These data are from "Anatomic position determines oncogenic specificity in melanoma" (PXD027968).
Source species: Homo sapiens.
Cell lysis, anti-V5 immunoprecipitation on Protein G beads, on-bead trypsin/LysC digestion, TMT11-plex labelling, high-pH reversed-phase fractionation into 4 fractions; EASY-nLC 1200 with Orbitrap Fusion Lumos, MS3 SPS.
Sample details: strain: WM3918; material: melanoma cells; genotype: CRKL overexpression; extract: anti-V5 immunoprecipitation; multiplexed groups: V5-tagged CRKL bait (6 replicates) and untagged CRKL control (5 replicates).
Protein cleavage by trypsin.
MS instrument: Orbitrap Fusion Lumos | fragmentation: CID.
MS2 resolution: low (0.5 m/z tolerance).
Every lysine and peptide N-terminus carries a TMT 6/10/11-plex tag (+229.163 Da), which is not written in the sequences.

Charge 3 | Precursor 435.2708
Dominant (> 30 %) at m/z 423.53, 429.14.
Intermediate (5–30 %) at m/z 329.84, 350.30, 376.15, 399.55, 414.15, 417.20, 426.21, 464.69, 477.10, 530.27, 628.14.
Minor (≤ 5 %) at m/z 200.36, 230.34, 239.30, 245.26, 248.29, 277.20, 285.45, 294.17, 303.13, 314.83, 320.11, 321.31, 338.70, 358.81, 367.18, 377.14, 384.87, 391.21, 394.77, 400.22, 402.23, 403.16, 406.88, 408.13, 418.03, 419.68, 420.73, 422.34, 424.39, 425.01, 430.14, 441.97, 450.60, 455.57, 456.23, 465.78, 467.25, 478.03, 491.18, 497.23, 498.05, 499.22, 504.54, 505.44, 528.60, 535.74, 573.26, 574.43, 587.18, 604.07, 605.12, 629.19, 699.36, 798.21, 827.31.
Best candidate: VLGEAQTK
Estimated confidence: 0.95
Alternatives: none
Error: -0.6 ppm; Intensity explained: 45%; Bond coverage: 5 of 7; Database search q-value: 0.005; Residues whose order the peaks leave open: V1-G3
Explained peaks: y(1) 376.15 | y(2) 477.10 | y(3) 2+ 303.13 | y(5) 2+ 403.16 | b(3) 499.22 | b(4) 628.14 | b(5) 699.36 | b(5) 2+ 350.30 | b(7) 2+ 464.69 | b(6) 2+ or a(2) 414.15 | prec-H2O 3+ 429.14 | y(1) 13C 377.14 | y(2) 13C 478.03 | b(4) 13C 629.19